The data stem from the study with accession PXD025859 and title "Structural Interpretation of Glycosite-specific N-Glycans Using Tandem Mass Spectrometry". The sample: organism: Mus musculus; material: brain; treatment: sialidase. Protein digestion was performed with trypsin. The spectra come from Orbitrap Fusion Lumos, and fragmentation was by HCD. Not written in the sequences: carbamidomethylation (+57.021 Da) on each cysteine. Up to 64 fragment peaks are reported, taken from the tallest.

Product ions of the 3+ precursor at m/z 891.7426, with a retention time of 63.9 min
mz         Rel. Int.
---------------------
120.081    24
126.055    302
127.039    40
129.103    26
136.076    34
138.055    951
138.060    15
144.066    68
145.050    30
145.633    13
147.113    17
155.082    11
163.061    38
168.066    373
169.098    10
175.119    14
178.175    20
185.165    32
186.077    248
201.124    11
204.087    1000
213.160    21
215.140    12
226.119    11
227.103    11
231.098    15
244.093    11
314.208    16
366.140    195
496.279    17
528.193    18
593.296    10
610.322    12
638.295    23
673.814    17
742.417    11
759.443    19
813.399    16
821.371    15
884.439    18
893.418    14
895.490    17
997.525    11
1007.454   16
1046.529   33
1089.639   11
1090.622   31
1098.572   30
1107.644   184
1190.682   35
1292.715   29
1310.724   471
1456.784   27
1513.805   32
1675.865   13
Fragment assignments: 147.11: y1+ +K, 496.28: y4+ +FTT, 610.32: y5+ +N, 895.49: y8+ +TLA, 213.16: b2+ +VL, 314.21: b3+ +T, 759.44: b7+, 129.10: y1-H2O+, 593.30: y5-NH3+, 742.42: b7-NH3+, 185.17: a2+, 138.06: ox HexNAc fragment, 144.07: ox HexNAc fragment, 168.07: ox HexNAc-2H2O, 186.08: ox HexNAc-H2O, 204.09: ox HexNAc, 366.14: ox HexHexNAc, 528.19: ox Hex2HexNAc, 1107.64: Y0+, 1310.72: Y1+, 1456.78: Y1+Fuc+, 1513.81: Y2+, 1675.87: Y3+, 215.14: int(LT), 120.08: immonium F
Putative peptide: VLTLAN[+1565.5601]FTTK (0.90)
Theoretical neutral mass: 2672.1937 Da
Share of listed intensity explained: 81%
Bonds covered: 6 of 9
Source protein: Thy-1 membrane glycoprotein (Thy1, P01831)
Residues: 89-98
Species: Mus musculus